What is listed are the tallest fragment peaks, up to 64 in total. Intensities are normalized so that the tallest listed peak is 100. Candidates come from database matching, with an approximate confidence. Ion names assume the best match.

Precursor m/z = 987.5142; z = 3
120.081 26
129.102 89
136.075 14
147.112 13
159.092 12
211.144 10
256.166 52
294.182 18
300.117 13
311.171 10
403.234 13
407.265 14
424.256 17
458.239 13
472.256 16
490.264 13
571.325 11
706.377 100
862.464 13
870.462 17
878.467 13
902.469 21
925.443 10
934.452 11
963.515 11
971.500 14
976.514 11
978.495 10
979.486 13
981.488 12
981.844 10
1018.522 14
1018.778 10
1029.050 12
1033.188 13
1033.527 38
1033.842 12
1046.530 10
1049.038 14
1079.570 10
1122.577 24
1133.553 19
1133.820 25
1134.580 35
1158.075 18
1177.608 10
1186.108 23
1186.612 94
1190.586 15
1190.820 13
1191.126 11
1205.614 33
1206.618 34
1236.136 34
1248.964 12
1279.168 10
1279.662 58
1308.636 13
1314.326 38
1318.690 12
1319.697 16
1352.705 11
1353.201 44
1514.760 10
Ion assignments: none
Interpretation: not identified

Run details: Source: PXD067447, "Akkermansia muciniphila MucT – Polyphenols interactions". Sample organism: Akkermansia muciniphila ATCC BAA-835. Sample details: strain: MucT (ATCC BAA-835); material: cells; medium: basal medium; treatment: vehicle control; time: 12 h. Proteins were cut into peptides with trypsin. Fragmentation was carried out by HCD, with Orbitrap Exploris 480 as the instrument.